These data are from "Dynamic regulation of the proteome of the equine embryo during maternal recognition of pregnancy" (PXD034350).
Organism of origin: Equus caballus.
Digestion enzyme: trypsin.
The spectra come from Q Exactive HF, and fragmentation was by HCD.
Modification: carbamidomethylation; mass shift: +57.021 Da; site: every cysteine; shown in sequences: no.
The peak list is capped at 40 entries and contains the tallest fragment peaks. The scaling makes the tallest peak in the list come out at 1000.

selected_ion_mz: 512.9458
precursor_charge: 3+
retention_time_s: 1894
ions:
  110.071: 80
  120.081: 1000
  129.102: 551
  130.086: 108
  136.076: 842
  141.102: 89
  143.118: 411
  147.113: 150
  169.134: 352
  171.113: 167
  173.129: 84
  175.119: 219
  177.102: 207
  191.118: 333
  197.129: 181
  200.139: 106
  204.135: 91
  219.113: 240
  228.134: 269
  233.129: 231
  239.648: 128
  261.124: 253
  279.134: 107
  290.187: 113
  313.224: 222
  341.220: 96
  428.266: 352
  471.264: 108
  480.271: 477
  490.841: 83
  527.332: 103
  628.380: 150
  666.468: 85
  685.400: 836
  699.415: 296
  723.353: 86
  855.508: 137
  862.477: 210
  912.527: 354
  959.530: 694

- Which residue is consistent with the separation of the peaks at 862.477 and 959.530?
  The spacing of 97.053 matches proline (P), whose residue mass is 97.053.

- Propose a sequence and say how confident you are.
  FAYPVPYTTRPPK - 0.99

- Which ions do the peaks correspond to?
  147.113 -> y1 +K | 341.220 -> y3 +PP | 171.113 -> y3^2 | 699.415 -> y6 +TTR | 862.477 -> y7 +Y | 959.530 -> y8 +P | 480.271 -> y8^2 | 219.113 -> b2 +FA | 129.102 -> y1-H2O | 130.086 -> y1-NH3 | 471.264 -> y8-H2O^2 | 191.118 -> a2 | 169.134 -> internal PV-CO | 197.129 -> internal PV | 233.129 -> internal YP-CO | 261.124 -> internal YP | 120.081 -> imm(F) | 136.076 -> imm(Y)

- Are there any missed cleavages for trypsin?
  No.